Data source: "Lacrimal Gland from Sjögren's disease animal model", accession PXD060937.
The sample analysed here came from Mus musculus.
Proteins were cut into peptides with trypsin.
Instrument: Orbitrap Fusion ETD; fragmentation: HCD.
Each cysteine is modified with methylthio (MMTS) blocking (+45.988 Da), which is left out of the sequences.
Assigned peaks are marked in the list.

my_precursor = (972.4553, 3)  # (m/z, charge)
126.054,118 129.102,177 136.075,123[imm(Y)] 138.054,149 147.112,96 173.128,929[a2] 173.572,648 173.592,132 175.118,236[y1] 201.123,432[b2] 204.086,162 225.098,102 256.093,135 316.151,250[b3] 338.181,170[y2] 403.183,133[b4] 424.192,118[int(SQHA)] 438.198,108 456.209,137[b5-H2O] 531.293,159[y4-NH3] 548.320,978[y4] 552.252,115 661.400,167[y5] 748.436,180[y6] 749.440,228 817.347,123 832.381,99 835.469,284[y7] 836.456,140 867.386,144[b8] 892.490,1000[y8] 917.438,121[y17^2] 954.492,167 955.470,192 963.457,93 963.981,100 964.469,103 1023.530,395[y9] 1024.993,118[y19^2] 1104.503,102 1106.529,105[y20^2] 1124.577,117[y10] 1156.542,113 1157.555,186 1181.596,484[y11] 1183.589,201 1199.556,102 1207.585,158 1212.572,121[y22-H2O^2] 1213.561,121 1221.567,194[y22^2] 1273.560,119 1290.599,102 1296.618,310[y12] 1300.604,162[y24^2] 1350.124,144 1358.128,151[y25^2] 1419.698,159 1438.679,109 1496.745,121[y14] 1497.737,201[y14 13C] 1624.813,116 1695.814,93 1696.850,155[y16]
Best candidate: SLDSAETYSQHAQ(deam)SLDGTMGSSIPLYR [0.50]; alternatively SLDSAETYSQ(deam)HAQSLDGTMGSSIPLYR [0.25]
The site of the modification is ambiguous.